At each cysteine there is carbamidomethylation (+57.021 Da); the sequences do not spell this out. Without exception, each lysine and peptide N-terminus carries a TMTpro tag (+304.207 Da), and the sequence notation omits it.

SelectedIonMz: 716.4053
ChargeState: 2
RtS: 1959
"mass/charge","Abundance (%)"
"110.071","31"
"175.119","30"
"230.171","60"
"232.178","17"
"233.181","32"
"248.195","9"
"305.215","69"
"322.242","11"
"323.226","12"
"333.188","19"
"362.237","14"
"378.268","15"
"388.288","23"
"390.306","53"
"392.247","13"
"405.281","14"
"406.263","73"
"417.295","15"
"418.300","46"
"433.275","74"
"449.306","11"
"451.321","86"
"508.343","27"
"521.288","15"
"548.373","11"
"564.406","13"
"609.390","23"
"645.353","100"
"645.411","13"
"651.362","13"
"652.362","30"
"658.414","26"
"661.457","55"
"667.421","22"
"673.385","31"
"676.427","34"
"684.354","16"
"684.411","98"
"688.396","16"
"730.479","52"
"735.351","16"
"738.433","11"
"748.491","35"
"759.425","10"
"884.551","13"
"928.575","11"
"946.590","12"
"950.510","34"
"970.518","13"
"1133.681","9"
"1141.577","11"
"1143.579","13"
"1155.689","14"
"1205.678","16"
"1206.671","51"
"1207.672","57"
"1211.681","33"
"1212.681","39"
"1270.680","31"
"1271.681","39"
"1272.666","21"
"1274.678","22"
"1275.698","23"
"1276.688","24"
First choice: IM[+15.9949]EETGK
Conf.: probable, 90%
Other contenders: none in contention
Calculated monoisotopic mass: 1430.7936 Da | Explained intensity: 19% | Bond coverage: 5 of 6 | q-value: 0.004 | Protein: Proliferation-associated protein 2G4 (PA2G4, Q9UQ80) | Location: 56-62 | Precursor neutral mass: 1430.796 Da | Residues the ladder does not order: M2-E3
What each peak is: 305.22 (tag ion) | 390.31 (a1) | 418.30 (b1) | 451.32 (y1) | 508.34 (y2) | 609.39 (y3) | 738.43 (y4) | 759.43 (b4-64) | 950.51 (y6-64)

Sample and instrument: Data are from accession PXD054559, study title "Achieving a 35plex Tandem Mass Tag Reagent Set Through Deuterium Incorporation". Material from Homo sapiens was analysed. Sample details: material: cells. Digestion enzyme: trypsin. MS2 fragmentation method: HCD.